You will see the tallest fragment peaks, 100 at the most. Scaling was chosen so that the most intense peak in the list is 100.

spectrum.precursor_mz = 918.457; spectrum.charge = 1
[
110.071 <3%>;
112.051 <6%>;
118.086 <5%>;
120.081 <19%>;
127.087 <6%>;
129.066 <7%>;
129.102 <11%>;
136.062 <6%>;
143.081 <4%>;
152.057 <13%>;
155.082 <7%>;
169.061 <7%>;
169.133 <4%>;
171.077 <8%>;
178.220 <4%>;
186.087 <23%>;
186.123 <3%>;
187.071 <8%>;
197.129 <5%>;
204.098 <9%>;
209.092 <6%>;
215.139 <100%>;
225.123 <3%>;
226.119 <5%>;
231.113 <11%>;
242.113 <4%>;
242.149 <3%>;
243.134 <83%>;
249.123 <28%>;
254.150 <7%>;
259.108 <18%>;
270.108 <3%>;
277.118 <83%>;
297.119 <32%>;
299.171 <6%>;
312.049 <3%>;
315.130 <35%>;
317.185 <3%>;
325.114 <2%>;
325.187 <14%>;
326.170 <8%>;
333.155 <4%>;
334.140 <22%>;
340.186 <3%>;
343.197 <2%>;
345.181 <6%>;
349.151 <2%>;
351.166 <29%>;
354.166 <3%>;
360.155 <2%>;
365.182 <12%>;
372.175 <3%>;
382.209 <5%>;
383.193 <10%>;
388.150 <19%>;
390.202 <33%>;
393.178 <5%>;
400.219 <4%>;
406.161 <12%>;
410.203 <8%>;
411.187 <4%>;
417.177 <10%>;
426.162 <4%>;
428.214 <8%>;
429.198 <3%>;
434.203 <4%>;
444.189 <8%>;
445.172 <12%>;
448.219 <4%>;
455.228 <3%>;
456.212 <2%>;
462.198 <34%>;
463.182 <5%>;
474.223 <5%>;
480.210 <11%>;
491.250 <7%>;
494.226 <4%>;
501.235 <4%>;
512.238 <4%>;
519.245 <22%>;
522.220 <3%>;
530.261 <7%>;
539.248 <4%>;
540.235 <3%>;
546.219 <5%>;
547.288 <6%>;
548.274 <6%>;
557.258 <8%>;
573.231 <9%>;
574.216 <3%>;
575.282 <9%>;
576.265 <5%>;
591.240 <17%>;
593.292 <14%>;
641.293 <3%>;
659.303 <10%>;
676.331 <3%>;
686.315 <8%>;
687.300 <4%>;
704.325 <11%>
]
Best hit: IEFEGQPV
Posterior probability: 99%
Modified residues: none
Calculated monoisotopic mass: 917.4494 Da
Bonds covered: 6 of 7
Source protein: Carbamoyl-phosphate synthase [ammonia], mitochondrial (CPS1, P31327)
Taxon: Homo sapiens
Ions assigned: y1 at 118.09; imm(F) at 120.08; y2-H2O at 197.13; y2 at 215.14; b2 at 243.13; int. EGQ-H2O at 297.12; int. EGQ at 315.13; y3-H2O at 325.19; int. FEG at 334.14; y3 at 343.20; y4-H2O at 382.21; y4-NH3 at 383.19; int. EFE-H2O at 388.15; b3 at 390.20; y4 at 400.22; int. EFE at 406.16; int. FEGQ at 462.20; int. EFEG at 463.18; a4 at 491.25; b4-H2O at 501.24; y5-NH3 at 512.24; b4 at 519.25; a5 at 548.27; b5 at 576.27; y6-NH3 at 659.30; y6 at 676.33; b6-H2O at 686.32; b6-NH3 at 687.30; b6 at 704.33

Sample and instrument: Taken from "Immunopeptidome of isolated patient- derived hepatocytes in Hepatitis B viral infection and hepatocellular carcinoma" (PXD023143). The sample was sourced from Homo sapiens. Recorded for this sample: extract: HLA-I bound peptides (immunoprecipitation). Take into account that no protease digestion was applied to these peptides. Spectra were recorded on Orbitrap Fusion Lumos using HCD fragmentation.